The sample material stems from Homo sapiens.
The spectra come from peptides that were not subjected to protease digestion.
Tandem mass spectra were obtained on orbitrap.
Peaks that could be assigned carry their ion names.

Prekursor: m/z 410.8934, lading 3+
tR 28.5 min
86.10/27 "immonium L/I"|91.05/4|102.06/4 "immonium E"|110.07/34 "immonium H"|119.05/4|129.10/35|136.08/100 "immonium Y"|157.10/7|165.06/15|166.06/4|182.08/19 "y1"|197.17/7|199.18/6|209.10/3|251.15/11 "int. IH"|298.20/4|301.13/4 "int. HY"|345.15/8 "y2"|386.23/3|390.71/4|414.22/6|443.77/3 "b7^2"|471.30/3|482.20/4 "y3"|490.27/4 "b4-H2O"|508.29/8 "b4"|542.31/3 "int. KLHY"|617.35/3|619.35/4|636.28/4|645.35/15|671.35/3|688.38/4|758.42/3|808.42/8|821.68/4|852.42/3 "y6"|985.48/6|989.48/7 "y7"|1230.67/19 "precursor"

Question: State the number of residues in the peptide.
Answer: Number of residues: 9.

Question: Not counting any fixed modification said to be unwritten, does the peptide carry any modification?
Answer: No, none.

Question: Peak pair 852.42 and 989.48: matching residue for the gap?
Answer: Observed difference: 137.06. Matching residue: histidine (H). Residue mass: 137.06.

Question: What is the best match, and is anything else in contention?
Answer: KIHEKLHYY, probability 0.99

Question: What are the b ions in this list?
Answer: b4 and b7.

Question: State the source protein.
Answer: MAGUK p55 subfamily member 7 (MPP7, Q5T2T1), residues 52 to 60.

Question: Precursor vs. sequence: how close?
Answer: By calculation the m/z is 410.8925, which means an error of +2.2 ppm.